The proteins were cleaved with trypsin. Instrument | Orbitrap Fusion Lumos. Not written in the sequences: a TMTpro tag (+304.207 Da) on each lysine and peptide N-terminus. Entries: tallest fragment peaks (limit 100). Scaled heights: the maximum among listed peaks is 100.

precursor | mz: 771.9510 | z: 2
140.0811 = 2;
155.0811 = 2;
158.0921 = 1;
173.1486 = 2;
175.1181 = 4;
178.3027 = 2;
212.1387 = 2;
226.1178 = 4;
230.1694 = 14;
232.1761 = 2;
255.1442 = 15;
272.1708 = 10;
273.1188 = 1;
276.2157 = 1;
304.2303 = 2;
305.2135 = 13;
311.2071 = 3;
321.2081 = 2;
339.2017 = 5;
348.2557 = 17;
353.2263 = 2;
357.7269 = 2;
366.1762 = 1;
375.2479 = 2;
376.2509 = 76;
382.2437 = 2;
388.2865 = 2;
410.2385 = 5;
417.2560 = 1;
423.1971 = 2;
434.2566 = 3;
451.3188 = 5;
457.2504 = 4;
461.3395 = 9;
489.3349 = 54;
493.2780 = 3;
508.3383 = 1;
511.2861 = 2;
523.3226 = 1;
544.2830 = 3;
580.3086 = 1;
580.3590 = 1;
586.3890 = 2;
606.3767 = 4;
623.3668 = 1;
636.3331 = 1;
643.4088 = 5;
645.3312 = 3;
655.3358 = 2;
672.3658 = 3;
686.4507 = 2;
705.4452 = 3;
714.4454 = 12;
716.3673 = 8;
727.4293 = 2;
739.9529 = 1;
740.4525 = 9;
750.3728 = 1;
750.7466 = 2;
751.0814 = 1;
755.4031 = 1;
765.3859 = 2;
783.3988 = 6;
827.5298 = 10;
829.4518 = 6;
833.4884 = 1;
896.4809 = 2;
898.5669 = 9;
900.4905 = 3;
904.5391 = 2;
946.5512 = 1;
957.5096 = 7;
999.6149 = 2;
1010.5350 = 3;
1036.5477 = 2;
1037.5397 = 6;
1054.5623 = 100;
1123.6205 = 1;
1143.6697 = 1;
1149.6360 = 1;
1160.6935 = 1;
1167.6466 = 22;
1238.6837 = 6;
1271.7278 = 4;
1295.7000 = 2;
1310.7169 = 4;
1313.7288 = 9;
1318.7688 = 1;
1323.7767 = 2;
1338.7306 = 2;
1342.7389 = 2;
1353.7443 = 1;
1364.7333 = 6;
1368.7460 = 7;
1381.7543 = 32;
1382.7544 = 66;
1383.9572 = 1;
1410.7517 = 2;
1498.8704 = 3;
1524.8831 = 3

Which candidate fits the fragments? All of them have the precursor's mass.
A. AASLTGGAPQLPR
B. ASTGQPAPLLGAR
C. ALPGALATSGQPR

Option: C; peptide: ALPGALATSGQPR. Matched b and y fragment ions: 6 for A, 3 for B and 21 for C.

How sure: almost certain, 99%
Interpreted peaks: y11 = 1054.5623, b1 = 376.2509, b2 = 489.3349, y12 = 1167.6466, a1 = 348.2557, y2-NH3 = 255.1442, cleaved tag = 305.2135, b5 = 714.4454, b6 = 827.5298, y2 = 272.1708, a2 = 461.3395, b7 = 898.5669, y7 = 716.3673, y10 = 957.5096, y11-NH3 = 1037.5397, y8 = 829.4518, internal PGALA = 410.2385, internal LPGA = 339.2017, b4 = 643.4088, y1 = 175.1181, internal QP = 226.1178, b11 = 1271.7278, y4 = 457.2504, y5 = 544.2830, y9 = 900.4905, y6 = 645.3312, internal PGALAT = 511.2861, y11-H2O = 1036.5477, b8 = 999.6149, a5 = 686.4507, b3 = 586.3890, internal PG = 155.0811, y12-H2O = 1149.6360, y1-NH3 = 158.0921, internal SGQ = 273.1188, b10 = 1143.6697